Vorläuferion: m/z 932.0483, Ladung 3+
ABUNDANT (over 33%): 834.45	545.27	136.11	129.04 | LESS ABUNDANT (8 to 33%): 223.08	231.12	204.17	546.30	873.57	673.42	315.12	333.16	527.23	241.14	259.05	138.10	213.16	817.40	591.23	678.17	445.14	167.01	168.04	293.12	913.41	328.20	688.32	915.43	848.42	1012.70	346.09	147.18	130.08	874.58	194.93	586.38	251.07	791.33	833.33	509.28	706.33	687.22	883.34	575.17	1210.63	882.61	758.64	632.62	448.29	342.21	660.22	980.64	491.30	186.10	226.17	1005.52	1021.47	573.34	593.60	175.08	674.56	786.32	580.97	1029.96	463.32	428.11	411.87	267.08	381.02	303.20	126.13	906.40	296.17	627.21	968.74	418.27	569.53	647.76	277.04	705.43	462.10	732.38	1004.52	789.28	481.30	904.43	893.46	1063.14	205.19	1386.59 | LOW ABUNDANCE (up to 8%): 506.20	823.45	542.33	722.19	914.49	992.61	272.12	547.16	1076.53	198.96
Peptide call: EESYESSGEHESLT[Phospho]M[Oxidation]ESLKPDEGK - weak; else EESYESSGEHES[Phospho]LTM[Oxidation]ESLKPDEGK - very weak; else EESYESS[Phospho]GEHESLTM[Oxidation]ESLKPDEGK - very weak; else EESYESSGEHESLTM[Oxidation]ES[Phospho]LKPDEGK - very weak
The site of the modification is ambiguous.
Annotated peaks (top candidate):
m/z 129.04: y1-18
m/z 136.11: immonium Y
m/z 147.18: y1
m/z 186.10: y2-18
m/z 204.17: y2
m/z 231.12: a2
m/z 241.14: b2-18
m/z 259.05: b2
m/z 333.16: y3
m/z 346.09: b3
m/z 448.29: y4
m/z 509.28: b4
m/z 527.23: y5-18
m/z 545.27: y5
m/z 546.30: y5 isotope
m/z 673.42: y6
m/z 674.56: y6 isotope
m/z 722.19: y12^2+
m/z 786.32: y7
m/z 823.45: b14^2+
m/z 873.57: y8
m/z 874.58: y8 isotope
m/z 1012.70: b18-98^2+
m/z 1029.96: y19-98^2+
m/z 1076.53: b19-98^2+

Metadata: The origin of the sample is Mus musculus. Instrument: Orbitrap Fusion Lumos. Fragment m/z values are accurate only to about 0.5.